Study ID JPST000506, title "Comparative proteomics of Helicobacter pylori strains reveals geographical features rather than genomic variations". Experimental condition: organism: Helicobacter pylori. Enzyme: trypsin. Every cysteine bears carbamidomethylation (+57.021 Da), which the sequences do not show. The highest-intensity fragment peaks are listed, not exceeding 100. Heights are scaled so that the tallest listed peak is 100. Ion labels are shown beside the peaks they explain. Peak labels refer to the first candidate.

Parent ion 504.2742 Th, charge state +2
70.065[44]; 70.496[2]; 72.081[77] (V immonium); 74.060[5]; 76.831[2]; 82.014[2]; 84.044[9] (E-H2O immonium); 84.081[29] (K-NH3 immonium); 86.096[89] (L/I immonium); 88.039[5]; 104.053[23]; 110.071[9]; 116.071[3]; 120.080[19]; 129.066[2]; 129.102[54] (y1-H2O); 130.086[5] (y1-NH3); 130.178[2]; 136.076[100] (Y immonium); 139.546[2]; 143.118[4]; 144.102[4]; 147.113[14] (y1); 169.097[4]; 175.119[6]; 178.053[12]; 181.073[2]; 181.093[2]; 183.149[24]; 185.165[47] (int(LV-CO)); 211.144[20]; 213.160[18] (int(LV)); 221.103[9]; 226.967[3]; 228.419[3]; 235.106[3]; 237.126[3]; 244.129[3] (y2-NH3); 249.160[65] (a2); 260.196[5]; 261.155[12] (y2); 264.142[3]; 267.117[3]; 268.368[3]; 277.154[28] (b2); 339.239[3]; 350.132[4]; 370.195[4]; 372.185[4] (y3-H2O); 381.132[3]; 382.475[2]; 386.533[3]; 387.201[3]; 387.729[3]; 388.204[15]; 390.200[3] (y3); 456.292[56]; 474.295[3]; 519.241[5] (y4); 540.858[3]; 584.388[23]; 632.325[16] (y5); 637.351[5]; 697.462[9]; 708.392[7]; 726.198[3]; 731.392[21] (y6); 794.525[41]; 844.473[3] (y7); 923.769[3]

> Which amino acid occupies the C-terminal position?
That is lysine (K).

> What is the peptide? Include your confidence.
* YLVIEENK - 99%